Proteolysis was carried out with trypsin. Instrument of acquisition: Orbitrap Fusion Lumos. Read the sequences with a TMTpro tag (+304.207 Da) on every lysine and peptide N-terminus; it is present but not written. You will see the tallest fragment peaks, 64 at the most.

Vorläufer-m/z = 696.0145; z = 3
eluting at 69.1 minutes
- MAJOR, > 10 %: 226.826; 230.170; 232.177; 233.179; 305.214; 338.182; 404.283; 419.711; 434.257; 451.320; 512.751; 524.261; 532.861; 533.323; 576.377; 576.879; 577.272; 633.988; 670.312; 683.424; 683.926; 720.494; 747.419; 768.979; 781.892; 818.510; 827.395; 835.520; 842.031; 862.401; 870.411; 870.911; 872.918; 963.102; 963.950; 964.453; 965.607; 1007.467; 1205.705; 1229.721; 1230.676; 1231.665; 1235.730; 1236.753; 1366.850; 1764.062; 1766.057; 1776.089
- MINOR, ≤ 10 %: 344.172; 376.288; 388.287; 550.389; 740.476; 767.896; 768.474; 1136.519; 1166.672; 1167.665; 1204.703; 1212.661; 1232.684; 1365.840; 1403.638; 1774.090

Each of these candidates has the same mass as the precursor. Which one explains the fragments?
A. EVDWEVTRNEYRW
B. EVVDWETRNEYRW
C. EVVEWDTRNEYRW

Choice B (EVVDWETRNEYRW). b and y ions matched: 5 for A, 8 for B and 5 for C.

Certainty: secure
Peak annotations:
305.21  whole tag
344.17  y2-NH3
434.26  b1
512.75  y7++
524.26  y3
533.32  b2
577.27  y8++
670.31  y9++
747.42  b4
781.89  b10++
1007.47  y7-NH3
1136.52  y8-NH3